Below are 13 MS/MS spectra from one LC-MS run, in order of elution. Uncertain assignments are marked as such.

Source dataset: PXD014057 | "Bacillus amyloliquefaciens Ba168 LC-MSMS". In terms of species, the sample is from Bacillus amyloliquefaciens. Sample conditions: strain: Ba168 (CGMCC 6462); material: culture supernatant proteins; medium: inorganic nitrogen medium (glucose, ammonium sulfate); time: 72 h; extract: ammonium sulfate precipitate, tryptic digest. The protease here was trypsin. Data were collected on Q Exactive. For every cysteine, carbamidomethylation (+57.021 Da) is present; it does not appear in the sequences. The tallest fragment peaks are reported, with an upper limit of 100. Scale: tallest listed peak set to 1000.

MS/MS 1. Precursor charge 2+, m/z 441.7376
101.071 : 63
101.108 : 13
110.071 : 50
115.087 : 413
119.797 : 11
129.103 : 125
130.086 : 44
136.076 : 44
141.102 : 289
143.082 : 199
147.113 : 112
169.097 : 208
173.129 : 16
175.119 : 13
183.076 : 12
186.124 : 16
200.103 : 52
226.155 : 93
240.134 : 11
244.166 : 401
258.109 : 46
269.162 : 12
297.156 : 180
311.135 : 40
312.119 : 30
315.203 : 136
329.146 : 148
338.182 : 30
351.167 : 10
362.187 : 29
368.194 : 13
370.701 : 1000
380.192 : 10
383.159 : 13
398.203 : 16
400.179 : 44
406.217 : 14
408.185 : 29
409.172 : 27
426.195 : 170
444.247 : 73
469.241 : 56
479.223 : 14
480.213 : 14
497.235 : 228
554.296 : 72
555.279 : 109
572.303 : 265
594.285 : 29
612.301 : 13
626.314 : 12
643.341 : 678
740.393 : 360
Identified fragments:
y1 +K 147.113
y2 +P 244.166
y3 +A 315.203
y4 +E 444.247
y5 +Q 572.303
y6 +A 643.341
y7 +P 740.393
y7 2+ 370.701
y8 2+ +A 406.217
b2 +AA 143.082
b3 +P 240.134
y1-H2O 129.103
y1-NH3 130.086
y2-H2O 226.155
y5-H2O 554.296
y5-NH3 555.279
y6-NH3 626.314
y7-NH3 2+ 362.187
a2 115.087
internal-AP-CO 141.102
internal-AP 169.097
internal-AQ 200.103
internal-QE 258.109
internal-PAQ 297.156
internal-AQE-H2O 311.135
internal-AQE 329.146
internal-APAQ 368.194
internal-AQEA 400.179
internal-PAQE 426.195
internal-PAQEA 497.235
internal-PAQEAP 594.285
Imm-Q 101.071
Imm-K 101.108
Best hit: AAPAQEAPK [99%]

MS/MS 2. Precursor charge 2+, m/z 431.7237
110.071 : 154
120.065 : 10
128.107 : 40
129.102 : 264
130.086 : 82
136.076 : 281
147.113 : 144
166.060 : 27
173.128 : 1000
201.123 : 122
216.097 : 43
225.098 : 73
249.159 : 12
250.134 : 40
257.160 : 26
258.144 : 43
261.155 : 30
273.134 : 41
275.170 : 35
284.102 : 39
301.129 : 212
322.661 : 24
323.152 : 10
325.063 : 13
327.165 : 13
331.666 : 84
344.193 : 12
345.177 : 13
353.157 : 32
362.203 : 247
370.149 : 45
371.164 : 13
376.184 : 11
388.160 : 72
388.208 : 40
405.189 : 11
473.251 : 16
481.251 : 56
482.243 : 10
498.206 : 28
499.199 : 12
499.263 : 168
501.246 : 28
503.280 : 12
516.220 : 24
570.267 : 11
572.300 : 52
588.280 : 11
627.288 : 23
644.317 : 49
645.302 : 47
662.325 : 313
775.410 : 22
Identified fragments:
y1 +K 147.113
y2 +Q 275.170
y3 +S 362.203
y4 +H 499.263
y4 2+ 250.134
y5 +Y 662.325
y5 2+ 331.666
y6 +L 775.410
y6 2+ 388.208
b2 +SL 201.123
b4 +YH 501.246
b5 +S 588.280
y1-H2O 129.102
y1-NH3 130.086
y2-H2O 257.160
y2-NH3 258.144
y3-H2O 344.193
y3-NH3 345.177
y4-H2O 481.251
y5-H2O 644.317
y5-NH3 645.302
y5-H2O 2+ 322.661
y5-NH3 2+ 323.152
b5-H2O 570.267
a2 173.128
a4 473.251
internal-SQ 216.097
internal-HS 225.098
internal-YH-CO 273.134
internal-YH 301.129
internal-HSQ 353.157
internal-YHS-H2O 370.149
internal-YHS 388.160
internal-YHSQ 516.220
Imm-H 110.071
Imm-Y 136.076
Best hit: SLYHSQK [99%]

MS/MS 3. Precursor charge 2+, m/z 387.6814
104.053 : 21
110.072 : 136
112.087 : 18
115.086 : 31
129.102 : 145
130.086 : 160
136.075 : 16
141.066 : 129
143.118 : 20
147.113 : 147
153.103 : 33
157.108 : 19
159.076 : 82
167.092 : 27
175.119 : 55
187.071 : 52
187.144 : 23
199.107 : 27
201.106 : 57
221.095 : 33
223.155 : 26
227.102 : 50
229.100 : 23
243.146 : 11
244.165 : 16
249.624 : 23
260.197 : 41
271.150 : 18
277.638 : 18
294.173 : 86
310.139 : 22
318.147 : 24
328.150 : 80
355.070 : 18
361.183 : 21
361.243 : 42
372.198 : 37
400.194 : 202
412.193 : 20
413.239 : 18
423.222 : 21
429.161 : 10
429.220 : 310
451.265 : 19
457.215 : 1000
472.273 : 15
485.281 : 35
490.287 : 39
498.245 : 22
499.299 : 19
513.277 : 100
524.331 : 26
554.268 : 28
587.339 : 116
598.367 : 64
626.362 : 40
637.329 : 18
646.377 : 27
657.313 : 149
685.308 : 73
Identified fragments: -
Best hit: no peptide assigned

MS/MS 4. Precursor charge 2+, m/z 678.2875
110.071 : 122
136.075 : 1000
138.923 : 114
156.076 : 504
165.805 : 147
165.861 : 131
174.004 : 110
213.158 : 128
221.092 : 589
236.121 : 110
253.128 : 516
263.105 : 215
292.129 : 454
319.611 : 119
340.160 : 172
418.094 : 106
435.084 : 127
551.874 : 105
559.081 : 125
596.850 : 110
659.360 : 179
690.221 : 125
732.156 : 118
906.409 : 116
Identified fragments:
y1 +H 156.076
y2 +P 253.128
y3 +S 340.160
b2 +YG 221.092
b3 +A 292.129
Imm-H 110.071
Imm-Y 136.075
Best hit: YGAYNGTSMASPH [80%]

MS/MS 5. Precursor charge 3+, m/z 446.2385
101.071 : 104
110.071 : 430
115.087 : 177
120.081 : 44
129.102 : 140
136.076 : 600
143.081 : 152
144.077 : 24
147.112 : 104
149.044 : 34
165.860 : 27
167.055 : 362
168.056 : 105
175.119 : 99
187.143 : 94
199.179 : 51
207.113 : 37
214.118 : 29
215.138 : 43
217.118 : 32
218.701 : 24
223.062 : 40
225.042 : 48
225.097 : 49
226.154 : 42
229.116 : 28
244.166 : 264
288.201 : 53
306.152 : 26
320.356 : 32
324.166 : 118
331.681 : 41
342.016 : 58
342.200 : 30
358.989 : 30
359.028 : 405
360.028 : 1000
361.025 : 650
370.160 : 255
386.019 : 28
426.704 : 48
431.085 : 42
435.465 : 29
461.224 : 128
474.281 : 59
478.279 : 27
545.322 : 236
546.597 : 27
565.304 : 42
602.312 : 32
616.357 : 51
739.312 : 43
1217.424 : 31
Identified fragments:
y1 +K 147.112
y2 +P 244.166
b2 +HS 225.097
b3 +V 324.166
b4 +H 461.224
b6 +YD 739.312
b6 2+ 370.160
b7 2+ +L 426.704
y1-H2O 129.102
y2-H2O 226.154
b3-H2O 306.152
internal-DLI 342.200
Imm-Q 101.071
Imm-H 110.071
Imm-Y 136.076
Best hit: HSVHYDLIQPK [99%]

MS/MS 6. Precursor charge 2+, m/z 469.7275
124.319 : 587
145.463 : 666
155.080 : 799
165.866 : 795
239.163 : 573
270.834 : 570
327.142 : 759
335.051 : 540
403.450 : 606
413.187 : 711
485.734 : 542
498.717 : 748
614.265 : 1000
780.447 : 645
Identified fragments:
y3 +HGN 327.142
y5 +WT 614.265
y7 2+ +PN 413.187
Best hit: IPNWTHGN [65%]

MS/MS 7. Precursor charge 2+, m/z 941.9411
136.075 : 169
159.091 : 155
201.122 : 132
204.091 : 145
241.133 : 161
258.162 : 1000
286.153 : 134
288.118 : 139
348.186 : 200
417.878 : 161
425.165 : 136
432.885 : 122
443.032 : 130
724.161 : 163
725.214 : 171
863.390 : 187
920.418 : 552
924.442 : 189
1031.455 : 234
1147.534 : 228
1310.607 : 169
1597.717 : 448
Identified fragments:
y3 +SNK 348.186
y7 863.390
y8 +G 920.418
y10 +VQ 1147.534
y11 +Y 1310.607
y14 +TGE 1597.717
b2 +WV 286.153
y9-NH3 1031.455
a2 258.162
internal-VT 201.122
internal-TGE 288.118
Imm-Y 136.075
Imm-W 159.091
Best hit: WVTGEYVQGHYTNSNK [90%]

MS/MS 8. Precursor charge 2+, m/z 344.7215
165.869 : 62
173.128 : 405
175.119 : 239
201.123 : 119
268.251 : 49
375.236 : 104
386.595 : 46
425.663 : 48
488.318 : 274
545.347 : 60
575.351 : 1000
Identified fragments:
y5 488.318
y6 +S 575.351
b2 +LS 201.123
a2 173.128
Best hit: LSKVGGK [55%]

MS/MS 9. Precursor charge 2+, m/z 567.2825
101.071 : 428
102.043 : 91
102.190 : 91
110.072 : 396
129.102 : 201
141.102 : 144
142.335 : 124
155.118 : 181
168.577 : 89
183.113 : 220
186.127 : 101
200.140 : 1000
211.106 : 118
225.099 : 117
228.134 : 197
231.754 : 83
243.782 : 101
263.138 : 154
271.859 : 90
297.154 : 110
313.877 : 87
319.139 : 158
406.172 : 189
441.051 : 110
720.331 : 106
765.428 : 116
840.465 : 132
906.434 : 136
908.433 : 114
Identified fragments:
y2 +HY 319.139
y3 +S 406.172
y6 +SNI 720.331
y8 +SV 906.434
b2 +NL 228.134
b2-NH3 211.106
b3-H2O 297.154
a2 200.140
internal-SH 225.099
Imm-H 110.072
Best hit: NLSVSNISHY [85%]

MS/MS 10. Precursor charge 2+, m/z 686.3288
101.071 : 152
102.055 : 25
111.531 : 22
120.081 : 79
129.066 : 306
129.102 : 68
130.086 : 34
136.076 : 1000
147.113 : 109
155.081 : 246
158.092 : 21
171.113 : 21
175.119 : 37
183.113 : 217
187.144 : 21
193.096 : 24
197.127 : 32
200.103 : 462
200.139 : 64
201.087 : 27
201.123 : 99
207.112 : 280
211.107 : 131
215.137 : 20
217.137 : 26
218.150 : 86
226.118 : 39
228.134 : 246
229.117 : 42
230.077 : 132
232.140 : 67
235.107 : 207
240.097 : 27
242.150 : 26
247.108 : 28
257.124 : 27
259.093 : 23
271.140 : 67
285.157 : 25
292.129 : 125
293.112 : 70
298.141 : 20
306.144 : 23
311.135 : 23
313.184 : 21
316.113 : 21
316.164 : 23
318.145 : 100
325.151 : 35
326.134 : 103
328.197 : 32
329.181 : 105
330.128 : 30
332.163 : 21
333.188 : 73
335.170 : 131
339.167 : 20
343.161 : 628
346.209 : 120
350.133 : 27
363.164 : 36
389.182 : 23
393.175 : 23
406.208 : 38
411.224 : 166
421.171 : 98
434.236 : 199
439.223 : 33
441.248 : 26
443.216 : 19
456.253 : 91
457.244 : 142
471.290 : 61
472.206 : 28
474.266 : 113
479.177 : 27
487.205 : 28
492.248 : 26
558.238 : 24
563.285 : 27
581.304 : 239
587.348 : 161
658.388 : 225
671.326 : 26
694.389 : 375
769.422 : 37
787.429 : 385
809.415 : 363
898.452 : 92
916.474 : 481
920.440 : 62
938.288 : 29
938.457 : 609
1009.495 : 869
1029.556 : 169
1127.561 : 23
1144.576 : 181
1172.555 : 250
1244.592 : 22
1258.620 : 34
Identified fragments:
y1 +R 175.119
y2 +G 232.140
y3 +T 333.188
y4 +T 434.236
y5 +F 581.304
y6 +L 694.389
y7 +D 809.415
y8 +E 938.457
y9 +A 1009.495
y10 +Y 1172.555
b2 +GA 129.066
b3 +A 200.103
b4 +Y 363.164
y1-NH3 158.092
y3-NH3 316.164
y8-H2O 920.440
a2 101.071
a4 335.170
internal-AE 201.087
internal-DL-CO 201.123
internal-AY-CO 207.112
internal-DL 229.117
internal-AY 235.107
internal-AAY 306.144
internal-AED 316.113
internal-YAED 479.177
Imm-E 102.055
Imm-F 120.081
Imm-Y 136.076
Best hit: GAAYAEDLFTTGR [99%]

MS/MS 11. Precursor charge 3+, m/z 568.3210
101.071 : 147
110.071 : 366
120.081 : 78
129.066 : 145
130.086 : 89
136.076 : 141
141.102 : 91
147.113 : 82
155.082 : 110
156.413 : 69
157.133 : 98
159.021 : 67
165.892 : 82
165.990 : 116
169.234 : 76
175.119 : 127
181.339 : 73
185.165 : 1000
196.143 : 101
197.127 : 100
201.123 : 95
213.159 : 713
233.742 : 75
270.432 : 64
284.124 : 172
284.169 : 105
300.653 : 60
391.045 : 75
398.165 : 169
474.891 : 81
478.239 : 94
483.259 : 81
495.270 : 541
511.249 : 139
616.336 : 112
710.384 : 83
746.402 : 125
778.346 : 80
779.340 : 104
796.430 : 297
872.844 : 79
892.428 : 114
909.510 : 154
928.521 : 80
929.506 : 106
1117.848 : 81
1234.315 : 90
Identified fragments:
y1 +K 147.113
y2 +H 284.169
y4 +PN 495.270
y7 +STL 796.430
y8 +L 909.510
y13 2+ 710.384
b2 +LV 213.159
y1-NH3 130.086
y4-NH3 478.239
a2 185.165
internal-PG 155.082
internal-LS 201.123
internal-PGE 284.124
internal-PGEN 398.165
internal-PGENI 511.249
Imm-H 110.071
Best hit: LVAPGENILSTLPNHK [90%]

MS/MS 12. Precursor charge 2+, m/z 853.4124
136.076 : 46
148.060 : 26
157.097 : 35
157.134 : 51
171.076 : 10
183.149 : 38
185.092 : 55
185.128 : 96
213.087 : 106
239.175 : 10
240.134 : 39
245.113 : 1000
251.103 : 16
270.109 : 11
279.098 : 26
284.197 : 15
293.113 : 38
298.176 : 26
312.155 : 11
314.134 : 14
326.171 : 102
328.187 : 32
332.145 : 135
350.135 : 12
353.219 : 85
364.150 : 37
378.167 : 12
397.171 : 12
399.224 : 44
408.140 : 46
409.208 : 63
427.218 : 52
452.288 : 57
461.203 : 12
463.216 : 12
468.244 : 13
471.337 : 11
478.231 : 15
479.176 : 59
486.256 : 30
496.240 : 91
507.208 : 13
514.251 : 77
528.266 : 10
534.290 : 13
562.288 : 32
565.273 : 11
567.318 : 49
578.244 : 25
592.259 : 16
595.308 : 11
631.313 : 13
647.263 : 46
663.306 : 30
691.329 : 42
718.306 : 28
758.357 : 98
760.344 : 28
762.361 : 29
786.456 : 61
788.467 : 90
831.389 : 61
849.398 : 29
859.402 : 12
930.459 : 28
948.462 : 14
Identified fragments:
y1 +E 148.060
y2 +P 245.113
y3 +S 332.145
y7 758.357
b2 +AL 185.128
b3 +V 284.197
b4 +D 399.224
b5 +Y 562.288
b6 +E 691.329
b7 +A 762.361
b8 +S 849.398
b9 +V 948.462
y3-H2O 314.134
y5-H2O 528.266
b8-H2O 831.389
b9-H2O 930.459
a2 157.134
a5 534.290
internal-SP-CO 157.097
internal-SP 185.092
internal-PD 213.087
internal-DY-CO 251.103
internal-DY 279.098
internal-YE 293.113
internal-VPD 312.155
internal-PDI 326.171
internal-LVD 328.187
internal-YEA 364.150
internal-VDY 378.167
internal-DYE 408.140
internal-PDIT 427.218
internal-DYEA 479.176
internal-VDYE 507.208
internal-PDITS 514.251
Imm-Y 136.076
Best hit: ALVDYEASVPDITSPE [99%]

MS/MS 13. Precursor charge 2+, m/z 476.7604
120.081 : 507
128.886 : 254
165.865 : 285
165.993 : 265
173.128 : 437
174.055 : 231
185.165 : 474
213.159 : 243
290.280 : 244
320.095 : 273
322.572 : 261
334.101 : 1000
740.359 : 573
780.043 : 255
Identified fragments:
y6 740.359
b2 +VI 213.159
a2 185.165
Best hit: VIMYADKI [25%]